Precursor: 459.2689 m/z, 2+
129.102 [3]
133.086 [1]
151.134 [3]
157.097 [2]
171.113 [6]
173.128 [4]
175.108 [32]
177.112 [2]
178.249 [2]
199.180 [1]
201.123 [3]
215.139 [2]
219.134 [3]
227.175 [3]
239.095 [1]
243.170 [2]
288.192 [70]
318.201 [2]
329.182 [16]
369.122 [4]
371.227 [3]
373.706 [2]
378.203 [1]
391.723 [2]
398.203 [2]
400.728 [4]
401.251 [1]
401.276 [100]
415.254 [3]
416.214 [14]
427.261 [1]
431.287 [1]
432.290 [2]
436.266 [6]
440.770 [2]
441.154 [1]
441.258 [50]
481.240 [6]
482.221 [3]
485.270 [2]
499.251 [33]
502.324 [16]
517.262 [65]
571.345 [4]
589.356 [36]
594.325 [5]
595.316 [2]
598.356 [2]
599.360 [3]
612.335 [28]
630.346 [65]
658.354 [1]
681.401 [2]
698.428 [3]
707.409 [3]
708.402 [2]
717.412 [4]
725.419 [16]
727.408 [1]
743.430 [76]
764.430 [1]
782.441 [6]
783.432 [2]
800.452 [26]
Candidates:
* SLQSTILGV: 0.99
PTMs: none | Bond coverage: 7 of 8 | Protein: Lon protease homolog 2, peroxisomal (LONP2, Q86WA8) | Taxon: Homo sapiens | Measured neutral mass: 916.523 Da | Stretches of unproven order: S1-L2
Matched peaks:
175.108  y2
288.192  y3
401.276  y4
502.324  y5
589.356  y6
717.412  y7
201.123  b2
329.182  b3
416.214  b4
517.262  b5
630.346  b6
743.430  b7
800.452  b8
157.097  y2-H2O
571.345  y6-H2O
398.203  b4-H2O
499.251  b5-H2O
612.335  b6-H2O
725.419  b7-H2O
782.441  b8-H2O
783.432  b8-NH3
173.128  a2
171.113  internal LG
199.180  internal IL-CO
227.175  internal IL
415.254  internal STIL
Another precursor seems to contribute: TLGNVLVTV, 2+, precursor 458.28. Ions: b2 215.139, y2 219.134, y3 318.201, y4 431.287, b5 485.270, b6 598.356

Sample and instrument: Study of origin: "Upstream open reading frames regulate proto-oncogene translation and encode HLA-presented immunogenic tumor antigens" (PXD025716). Sample species: Homo sapiens. Conditions of this sample: material: CD34-enriched hematopoietic progenitor cells from mobilized blood; clinical group: benign (no hematological malignancy); extract: HLA class I peptides (W6/32 immunoaffinity); method: nano-LC-MS/MS, Orbitrap Fusion Lumos, CID, positive. The analysis was done without digesting the sample with a protease. Note that fragmentation was by CID.